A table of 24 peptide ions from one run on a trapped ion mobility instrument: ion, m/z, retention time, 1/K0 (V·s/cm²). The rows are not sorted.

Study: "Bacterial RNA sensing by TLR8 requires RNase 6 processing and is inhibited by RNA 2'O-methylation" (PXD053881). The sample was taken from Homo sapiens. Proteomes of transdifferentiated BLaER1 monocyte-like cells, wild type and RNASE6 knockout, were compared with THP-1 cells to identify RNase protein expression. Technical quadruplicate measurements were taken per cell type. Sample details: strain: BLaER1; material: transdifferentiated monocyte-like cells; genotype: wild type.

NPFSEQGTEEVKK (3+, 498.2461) RT 16.1 min; 1/K0 = 0.772
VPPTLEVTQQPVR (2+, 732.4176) RT 42.7 min; 1/K0 = 1.004
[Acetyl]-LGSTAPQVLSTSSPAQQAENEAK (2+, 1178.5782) RT 57.9 min; 1/K0 = 1.266
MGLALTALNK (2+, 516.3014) RT 56.9 min; 1/K0 = 0.856
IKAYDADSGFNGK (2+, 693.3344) RT 47.6 min; 1/K0 = 0.974
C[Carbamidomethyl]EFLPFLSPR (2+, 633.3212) RT 81.1 min; 1/K0 = 0.954
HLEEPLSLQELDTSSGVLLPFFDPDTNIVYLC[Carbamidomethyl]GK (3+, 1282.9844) RT 94.2 min; 1/K0 = 1.156
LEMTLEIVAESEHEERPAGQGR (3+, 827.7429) RT 60.3 min; 1/K0 = 1.009
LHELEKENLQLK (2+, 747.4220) RT 25.4 min; 1/K0 = 1.062
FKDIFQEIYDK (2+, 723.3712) RT 68.8 min; 1/K0 = 0.973
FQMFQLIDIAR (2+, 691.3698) RT 87.5 min; 1/K0 = 0.975
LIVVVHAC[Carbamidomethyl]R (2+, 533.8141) RT 24.0 min; 1/K0 = 0.893
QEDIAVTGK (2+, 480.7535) RT 12.2 min; 1/K0 = 0.843
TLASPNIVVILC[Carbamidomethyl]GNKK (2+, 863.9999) RT 69.4 min; 1/K0 = 1.197
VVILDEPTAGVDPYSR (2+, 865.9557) RT 64.5 min; 1/K0 = 1.097
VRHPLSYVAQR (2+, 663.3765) RT 12.2 min; 1/K0 = 0.984
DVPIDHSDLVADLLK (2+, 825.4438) RT 81.9 min; 1/K0 = 1.100
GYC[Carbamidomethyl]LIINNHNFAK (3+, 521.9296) RT 48.5 min; 1/K0 = 0.820
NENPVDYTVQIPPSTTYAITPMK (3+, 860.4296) RT 78.0 min; 1/K0 = 0.929
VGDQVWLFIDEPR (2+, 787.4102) RT 83.2 min; 1/K0 = 1.063
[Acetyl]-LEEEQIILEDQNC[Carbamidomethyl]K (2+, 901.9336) RT 64.9 min; 1/K0 = 1.090
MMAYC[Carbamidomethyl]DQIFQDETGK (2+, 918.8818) RT 62.4 min; 1/K0 = 1.119
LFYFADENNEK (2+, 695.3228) RT 53.8 min; 1/K0 = 0.976
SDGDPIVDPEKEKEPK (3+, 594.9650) RT 17.8 min; 1/K0 = 0.856